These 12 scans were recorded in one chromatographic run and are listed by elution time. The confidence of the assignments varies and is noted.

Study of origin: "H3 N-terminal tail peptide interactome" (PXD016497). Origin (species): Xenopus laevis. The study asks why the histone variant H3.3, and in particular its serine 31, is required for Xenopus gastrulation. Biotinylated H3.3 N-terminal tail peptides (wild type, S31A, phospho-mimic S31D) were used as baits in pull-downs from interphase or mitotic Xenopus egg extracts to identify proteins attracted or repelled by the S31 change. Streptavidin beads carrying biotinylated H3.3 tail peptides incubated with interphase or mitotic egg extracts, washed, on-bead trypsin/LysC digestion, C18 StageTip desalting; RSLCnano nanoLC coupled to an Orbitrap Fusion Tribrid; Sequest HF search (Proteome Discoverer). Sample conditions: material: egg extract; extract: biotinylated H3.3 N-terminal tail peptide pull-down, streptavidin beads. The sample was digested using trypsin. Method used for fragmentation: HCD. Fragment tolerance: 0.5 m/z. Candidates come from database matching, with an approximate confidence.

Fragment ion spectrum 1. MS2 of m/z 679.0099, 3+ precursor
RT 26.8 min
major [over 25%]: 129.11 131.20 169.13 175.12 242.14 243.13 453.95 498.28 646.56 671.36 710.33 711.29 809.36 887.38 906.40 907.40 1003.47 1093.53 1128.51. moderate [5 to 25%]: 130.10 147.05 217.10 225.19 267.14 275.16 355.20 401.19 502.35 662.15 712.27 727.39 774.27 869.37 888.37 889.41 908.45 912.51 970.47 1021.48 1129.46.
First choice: LQLKDEGQTDPVGTNYQK as its M+1 isotope, 99%
Elemental formula: C87H140N24O32; Calculated mass: 2033.0065 Da; Order taken from the database: L1-Q2, K4-E6, G7-Q8, G13-Y16
Fragment ions:
129.11 y1-H2O
147.05 y1
242.14 b2
275.16 y2
355.20 b3
453.95 y8(2+)
498.28 b9-H2O(2+)
502.35 y9-H2O(2+)
710.33 y6
711.29 y6 M+1
727.39 b6
809.36 y7
906.40 y8
907.40 y8 M+1
912.51 b8
1003.47 y9-H2O
1021.48 y9
1128.51 b10
1129.46 b10 M+1

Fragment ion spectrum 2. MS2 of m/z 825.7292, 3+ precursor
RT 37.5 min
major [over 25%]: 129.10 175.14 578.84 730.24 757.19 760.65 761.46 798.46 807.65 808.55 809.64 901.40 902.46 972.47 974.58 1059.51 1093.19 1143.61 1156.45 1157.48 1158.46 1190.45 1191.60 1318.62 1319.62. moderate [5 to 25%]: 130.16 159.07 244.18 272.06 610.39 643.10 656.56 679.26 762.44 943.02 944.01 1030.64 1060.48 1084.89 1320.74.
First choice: STTWINRDSEKPSAGSFSGFGSR as its M+1 isotope, 99%
Elemental formula: C106H160N32O37; Calculated mass: 2473.1622 Da; Order taken from the database: S1-T2, W4-D8, S9-E10, G15-F17, S18-S22
Fragment ions:
159.07 immonium W
175.14 y1
244.18 y2-H2O
272.06 b3-H2O
578.84 y12(2+)
610.39 y6
643.10 y13(2+)
901.40 y9
902.46 y9 M+1
972.47 y10
974.58 b8
1059.51 y11
1060.48 y11 M+1
1093.19 y20(2+)
1143.61 y21(2+)
1156.45 y12
1157.48 y12 M+1
1190.45 b10
1191.60 b10 M+1
1318.62 b11
1319.62 b11 M+1

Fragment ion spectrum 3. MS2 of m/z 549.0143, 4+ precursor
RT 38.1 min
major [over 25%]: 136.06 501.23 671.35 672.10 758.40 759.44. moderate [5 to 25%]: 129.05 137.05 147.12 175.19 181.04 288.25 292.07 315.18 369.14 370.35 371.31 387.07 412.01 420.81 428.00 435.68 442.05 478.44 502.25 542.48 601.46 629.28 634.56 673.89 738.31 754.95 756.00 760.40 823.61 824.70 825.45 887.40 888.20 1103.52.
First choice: YQVGVHYELSEEEKYYR as its M+1 isotope, 99%
Elemental formula: C100H142N24O32; Calculated mass: 2191.0222 Da; Order taken from the database: Y1-Q2, G4-V5, Y7-L9, S10-E11
Fragment ions:
136.06 immonium Y
175.19 y1
292.07 b2
315.18 y4(2+)
501.23 y3
502.25 y3 M+1
601.46 y14(3+)
629.28 y4
634.56 y15(3+)
754.95 y11(2+)
758.40 y5
759.44 y5 M+1
823.61 y12(2+)
887.40 y6
1103.52 y8

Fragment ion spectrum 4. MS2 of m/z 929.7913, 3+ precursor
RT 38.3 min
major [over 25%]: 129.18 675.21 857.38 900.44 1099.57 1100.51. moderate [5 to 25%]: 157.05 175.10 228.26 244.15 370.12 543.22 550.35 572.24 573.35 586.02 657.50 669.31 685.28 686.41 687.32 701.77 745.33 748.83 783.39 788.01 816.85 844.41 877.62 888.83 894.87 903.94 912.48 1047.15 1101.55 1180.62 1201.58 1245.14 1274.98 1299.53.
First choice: GVAAEAGSGHMNYIQVTPQEKEAIER as its M+2 isotope, 85%
Elemental formula: C118H189N35O41S; Calculated mass: 2784.3501 Da; Order taken from the database: G1-V2, A4-Q15, V16-T17, P18-E20, K21-E25
Fragment ions:
129.18 a2
157.05 b2
175.10 y1
228.26 b3
550.35 y9(2+)
745.33 y6
857.38 y7-NH3
900.44 y15-H2O(2+)
1099.57 y9
1299.53 y11

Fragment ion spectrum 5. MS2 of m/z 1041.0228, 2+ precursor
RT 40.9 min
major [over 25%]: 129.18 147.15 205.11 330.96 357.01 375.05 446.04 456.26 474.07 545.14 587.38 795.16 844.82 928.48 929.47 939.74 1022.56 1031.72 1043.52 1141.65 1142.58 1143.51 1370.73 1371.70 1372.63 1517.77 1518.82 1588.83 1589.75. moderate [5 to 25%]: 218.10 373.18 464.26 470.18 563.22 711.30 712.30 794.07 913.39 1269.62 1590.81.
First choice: TCTSVAFTQVNPEDKGALAK as its M+1 isotope, 95%
Elemental formula: C89H146N24O31S; Calculated mass: 2079.0307 Da; Order taken from the database: T1-C2, T3-S4, V10-N11, P12-D14, K15-L18
Fragment ions:
129.18 y1-H2O
147.15 y1
205.11 b2
218.10 y2
375.05 b4-H2O
464.26 a5
545.14 b6-H2O
563.22 b6
587.38 y6
795.16 y15(2+)
844.82 y16(2+)
928.48 y9
929.47 y9 M+1
1031.72 precursor-H2O(2+)
1141.65 y11
1142.58 y11 M+1
1269.62 y12
1370.73 y13
1517.77 y14
1518.82 y14 M+1
1588.83 y15

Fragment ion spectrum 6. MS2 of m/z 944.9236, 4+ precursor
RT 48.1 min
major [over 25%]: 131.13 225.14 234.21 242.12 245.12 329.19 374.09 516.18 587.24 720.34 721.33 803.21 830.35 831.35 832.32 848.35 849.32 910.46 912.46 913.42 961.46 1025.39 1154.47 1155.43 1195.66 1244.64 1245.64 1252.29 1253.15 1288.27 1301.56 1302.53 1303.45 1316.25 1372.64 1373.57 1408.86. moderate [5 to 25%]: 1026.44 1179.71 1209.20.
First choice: LQSPELEEEYGEKHMN[Deamidated]GGVEEDENAIQGENSVSK, 40%
Fragment ions:
225.14 b2-NH3
234.21 y2
242.12 b2
329.19 b3
516.18 y5-H2O
720.34 y7
721.33 y7 M+1
830.35 y8-H2O
831.35 y8-NH3
832.32 y8-NH3 M+1
848.35 y8
849.32 y8 M+1
961.46 y9
1316.25 b23(2+)
1408.86 b25(2+)

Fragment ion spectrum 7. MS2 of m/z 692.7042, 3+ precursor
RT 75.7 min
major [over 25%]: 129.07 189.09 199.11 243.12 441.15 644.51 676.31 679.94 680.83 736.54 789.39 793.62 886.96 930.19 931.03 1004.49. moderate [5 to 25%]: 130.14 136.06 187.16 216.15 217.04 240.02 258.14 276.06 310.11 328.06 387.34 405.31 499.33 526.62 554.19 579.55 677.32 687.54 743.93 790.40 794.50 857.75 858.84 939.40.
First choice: ESELLQKEISQLSALEEK as its M+2 isotope, 90%
Elemental formula: C89H152N22O34; Calculated mass: 2073.0841 Da; Order taken from the database: E1-S2, E3-I9, S13-L15, E17-K18
Fragment ions:
129.07 y1-H2O
189.09 a2
199.11 b2-H2O
217.04 b2
258.14 y2-H2O
276.06 y2
328.06 b3-H2O
405.31 y3
441.15 b4-H2O
554.19 b5-H2O
579.55 b10(2+)
676.31 y6
677.32 y6 M+1
789.39 y7
790.40 y7 M+1
939.40 b8-H2O
1004.49 y9

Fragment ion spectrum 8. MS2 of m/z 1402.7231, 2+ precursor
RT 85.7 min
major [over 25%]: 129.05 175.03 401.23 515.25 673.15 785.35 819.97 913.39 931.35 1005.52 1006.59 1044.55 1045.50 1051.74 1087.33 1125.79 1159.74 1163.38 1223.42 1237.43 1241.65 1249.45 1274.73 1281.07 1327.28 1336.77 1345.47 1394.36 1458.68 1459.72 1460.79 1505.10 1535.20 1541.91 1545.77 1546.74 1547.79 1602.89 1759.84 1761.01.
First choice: IEQDTDTKITISPLQDLTLYNPER as its M+1 isotope, 99%
Elemental formula: C122H199N31O44; Calculated mass: 2802.4287 Da; Order taken from the database: I1-E2, Q3-D4, T5-D6, T7-K8, T10-I11, P13-D16, L17-Y20, P22-E23
Fragment ions:
175.03 y1
401.23 y3
515.25 y4
785.35 b7-H2O
913.39 b8-H2O
931.35 b8
1005.52 y8
1006.59 y8 M+1
1044.55 b9
1045.50 b9 M+1
1051.74 y18(2+)
1159.74 y20(2+)
1241.65 b11-NH3
1281.07 y22(2+)
1458.68 y12
1459.72 y12 M+1
1545.77 y13
1759.84 y15
1761.01 y15 M+1

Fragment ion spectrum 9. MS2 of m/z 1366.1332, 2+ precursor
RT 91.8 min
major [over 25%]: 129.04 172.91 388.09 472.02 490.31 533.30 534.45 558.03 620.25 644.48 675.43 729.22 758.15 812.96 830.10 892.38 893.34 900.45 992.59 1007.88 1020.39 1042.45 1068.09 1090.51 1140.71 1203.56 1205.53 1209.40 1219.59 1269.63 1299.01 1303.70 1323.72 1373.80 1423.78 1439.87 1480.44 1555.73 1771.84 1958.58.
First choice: IGDTCNAVWSEDGNIYSATISSIDAK as its M+1 isotope, 55%
Fragment ions:
129.04 y1-H2O
490.31 b5
533.30 y5
620.25 y6
675.43 b7
992.59 y10
1439.87 y14

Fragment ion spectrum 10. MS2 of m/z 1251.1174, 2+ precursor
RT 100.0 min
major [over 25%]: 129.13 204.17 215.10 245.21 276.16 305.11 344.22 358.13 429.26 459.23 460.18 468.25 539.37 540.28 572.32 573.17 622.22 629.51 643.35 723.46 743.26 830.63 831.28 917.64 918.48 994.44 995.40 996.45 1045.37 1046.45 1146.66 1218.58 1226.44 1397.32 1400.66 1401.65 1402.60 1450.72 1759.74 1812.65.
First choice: LPFVDVATGSLGQGLGASCGMAYTGK as its M+1 isotope, 90%
Elemental formula: C109H174N28O35S2; Calculated mass: 2499.2138 Da; Order taken from the database: L1-F3, V4-D5, V6-L11, G12-L15, G16-A17, C19-M21, G25-K26
Fragment ions:
129.13 y1-H2O
204.17 y2
305.11 y3
358.13 b3
468.25 y4
539.37 y5
572.32 b5
830.63 y8
917.64 y9
1045.37 y11
1400.66 y15
1401.65 y15 M+1

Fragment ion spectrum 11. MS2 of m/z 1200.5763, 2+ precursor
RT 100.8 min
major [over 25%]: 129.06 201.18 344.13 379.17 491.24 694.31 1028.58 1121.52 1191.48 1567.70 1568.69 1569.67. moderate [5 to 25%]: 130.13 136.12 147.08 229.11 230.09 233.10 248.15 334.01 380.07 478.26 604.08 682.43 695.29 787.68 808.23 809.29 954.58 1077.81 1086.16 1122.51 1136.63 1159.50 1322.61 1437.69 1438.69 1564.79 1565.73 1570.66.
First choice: DIDFLTEKDYSTYLSEVMTK as its M+2 isotope, 99%
Elemental formula: C107H164N22O38S; Calculated mass: 2397.1298 Da; Order taken from the database: D1-I2, L5-E7, K8-L14, S15-E16
Fragment ions:
129.06 y1-H2O
136.12 immonium Y
147.08 y1
201.18 a2
229.11 b2
248.15 y2
344.13 b3
379.17 y3
478.26 y4
491.24 b4
694.31 y6
695.29 y6 M+1
954.58 y16(2+)
1191.48 precursor-NH3(2+)
1564.79 y13
1565.73 y13 M+1

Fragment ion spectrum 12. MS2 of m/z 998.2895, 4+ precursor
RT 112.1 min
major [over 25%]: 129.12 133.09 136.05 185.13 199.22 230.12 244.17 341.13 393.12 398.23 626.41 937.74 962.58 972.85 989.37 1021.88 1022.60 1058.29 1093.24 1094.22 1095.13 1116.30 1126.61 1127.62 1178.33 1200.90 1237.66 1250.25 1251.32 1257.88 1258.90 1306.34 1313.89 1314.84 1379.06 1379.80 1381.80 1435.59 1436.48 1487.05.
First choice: VIQGLYSGVTTIELDTLAAETAATLTTKHPDYAILAAR as its M+2 isotope, 90%
Elemental formula: C178H291N45O58; Calculated mass: 3987.1205 Da; Order taken from the database: V1-Q3, L5-T11, E13-L14, D15-L17, E20-K28, P30-R38
Fragment ions:
136.05 immonium Y
185.13 a2
341.13 b3
398.23 b4
989.37 y9
1021.88 y19(2+)
1093.24 y21(2+)
1126.61 y10
1257.88 y24(2+)
1379.06 y26(2+)
1435.59 y27(2+)